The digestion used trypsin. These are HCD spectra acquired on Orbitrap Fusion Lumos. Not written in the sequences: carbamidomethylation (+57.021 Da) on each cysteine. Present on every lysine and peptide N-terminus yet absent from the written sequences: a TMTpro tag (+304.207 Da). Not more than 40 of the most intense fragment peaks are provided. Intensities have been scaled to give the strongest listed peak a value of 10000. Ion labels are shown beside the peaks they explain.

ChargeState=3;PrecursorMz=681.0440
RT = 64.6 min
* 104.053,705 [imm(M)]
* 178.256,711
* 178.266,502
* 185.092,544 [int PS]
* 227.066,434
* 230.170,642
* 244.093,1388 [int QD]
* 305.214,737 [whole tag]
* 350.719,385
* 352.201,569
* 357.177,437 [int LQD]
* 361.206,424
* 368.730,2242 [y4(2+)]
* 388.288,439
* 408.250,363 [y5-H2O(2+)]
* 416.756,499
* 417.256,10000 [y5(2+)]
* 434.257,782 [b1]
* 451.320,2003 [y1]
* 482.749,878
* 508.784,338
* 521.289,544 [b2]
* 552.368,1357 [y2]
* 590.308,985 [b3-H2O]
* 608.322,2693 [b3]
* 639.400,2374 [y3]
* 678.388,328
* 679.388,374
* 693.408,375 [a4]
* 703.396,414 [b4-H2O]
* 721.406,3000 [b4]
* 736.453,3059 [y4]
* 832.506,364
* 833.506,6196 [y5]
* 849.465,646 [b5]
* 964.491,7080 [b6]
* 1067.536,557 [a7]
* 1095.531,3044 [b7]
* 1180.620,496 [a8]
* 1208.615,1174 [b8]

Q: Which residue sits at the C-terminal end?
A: The residue is lysine (K).

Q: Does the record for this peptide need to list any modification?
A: No modification to report.

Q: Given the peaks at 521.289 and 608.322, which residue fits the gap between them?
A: Observed difference: 87.033. Matching residue: serine (S). Residue mass: 87.032.

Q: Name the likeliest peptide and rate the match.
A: {"ESSLQDMLPPSTK": 0.99}

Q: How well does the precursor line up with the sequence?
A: The error is +2.1 ppm relative to the theoretical m/z of 681.0426.

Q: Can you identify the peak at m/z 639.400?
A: It is y3 at m/z 639.400: the last 3 residues (STK), charge 1+.

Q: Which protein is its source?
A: Carbonic anhydrase 4 (Ca4, Q64444), residues 194 to 206; the same sequence is also encoded elsewhere (other genes: 1).